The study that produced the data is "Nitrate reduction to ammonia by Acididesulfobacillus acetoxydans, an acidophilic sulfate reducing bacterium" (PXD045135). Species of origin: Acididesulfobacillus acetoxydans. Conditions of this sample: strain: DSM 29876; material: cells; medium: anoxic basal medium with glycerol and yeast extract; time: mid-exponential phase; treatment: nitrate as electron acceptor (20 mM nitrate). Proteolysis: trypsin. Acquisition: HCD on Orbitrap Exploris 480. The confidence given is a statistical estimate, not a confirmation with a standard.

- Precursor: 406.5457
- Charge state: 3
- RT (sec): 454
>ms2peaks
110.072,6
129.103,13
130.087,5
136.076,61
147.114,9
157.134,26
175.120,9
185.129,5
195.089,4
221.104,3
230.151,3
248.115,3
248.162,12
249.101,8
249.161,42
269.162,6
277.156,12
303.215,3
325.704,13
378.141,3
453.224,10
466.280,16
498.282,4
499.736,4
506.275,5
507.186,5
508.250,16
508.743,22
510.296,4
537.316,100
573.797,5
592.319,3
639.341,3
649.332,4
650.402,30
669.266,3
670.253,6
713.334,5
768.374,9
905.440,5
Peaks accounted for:
- 147.114: y1 +K
- 248.162: y2 +T
- 510.296: y4 +YV
- 639.341: y5 +E
- 768.374: y6 +E
- 905.440: y7 +H
- 453.224: y7(2+)
- 573.797: y9(2+) +LQ
- 185.129: b2 +AL
- 129.103: y1-H2O
- 130.087: y1-NH3
- 230.151: y2-H2O
- 508.250: y8-H2O(2+)
- 508.743: y8-NH3(2+)
- 157.134: a2
- 110.072: H immonium
- 136.076: Y immonium
Plausible peptides:
1. ALQHEEYVTK | near certain, 99%
PTMs: none
Calculated mass: 1216.6088 Da
Bonds covered: 8 of 9
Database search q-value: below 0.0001
Protein: Ferritin (DEACI_0081, A0A8S0W638)
Position in protein: 90-99
Species: Acididesulfobacillus acetoxydans